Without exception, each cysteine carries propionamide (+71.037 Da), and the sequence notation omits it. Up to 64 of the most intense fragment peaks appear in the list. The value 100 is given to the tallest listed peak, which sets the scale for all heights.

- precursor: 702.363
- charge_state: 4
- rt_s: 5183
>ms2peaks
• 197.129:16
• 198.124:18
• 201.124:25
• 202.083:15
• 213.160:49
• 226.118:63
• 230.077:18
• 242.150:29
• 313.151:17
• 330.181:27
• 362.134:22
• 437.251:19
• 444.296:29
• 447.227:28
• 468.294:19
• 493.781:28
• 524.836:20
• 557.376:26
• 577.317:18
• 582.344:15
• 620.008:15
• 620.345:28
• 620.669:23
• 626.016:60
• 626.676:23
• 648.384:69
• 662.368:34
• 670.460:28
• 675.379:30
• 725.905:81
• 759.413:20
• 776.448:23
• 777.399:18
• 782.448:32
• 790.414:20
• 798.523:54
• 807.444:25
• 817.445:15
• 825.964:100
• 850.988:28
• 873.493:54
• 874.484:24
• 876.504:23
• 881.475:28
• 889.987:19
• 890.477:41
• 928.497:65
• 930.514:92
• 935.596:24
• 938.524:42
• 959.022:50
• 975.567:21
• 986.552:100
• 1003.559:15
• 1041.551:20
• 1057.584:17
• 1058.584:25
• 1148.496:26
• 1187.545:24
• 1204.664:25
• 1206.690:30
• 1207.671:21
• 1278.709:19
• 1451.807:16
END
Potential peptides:
1) VILQPDVHPGNCWAFQGPQGFAVVR - 0.90
PTMs: only the fixed ones; Molecular formula: C129H192N36O33S; Monoisotopic mass: 2805.4173 Da; Intensity explained: 20%; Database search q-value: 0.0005; From protein: SUN domain-containing protein 2 (SUN2, Q9UH99); Protein positions: 590-614; Taxon: Homo sapiens; Measured neutral mass: 2805.423 Da; Residues whose order the peaks leave open: V1-I2, L3-F15, G20-F21, A22-R25
Annotated peaks: 213.160 is b2 | 437.251 is y8^2+ | 444.296 is y4 | 648.384 is y6 | 759.413 is y7-NH3 | 776.448 is y7 | 873.493 is y8 | 930.514 is y9 | 1041.551 is y10-NH3 | 1058.584 is y10

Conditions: This one is from Homo sapiens. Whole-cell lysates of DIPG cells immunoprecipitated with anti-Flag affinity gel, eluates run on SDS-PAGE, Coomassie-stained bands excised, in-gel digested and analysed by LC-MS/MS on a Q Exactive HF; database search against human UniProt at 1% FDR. Sample details: material: anti-Flag immunoprecipitate from whole-cell lysate; extract: Flag affinity pull-down, SDS-PAGE gel bands. Proteolytic enzyme: trypsin. The instrument was Q Exactive HF, and the fragmentation method was HCD.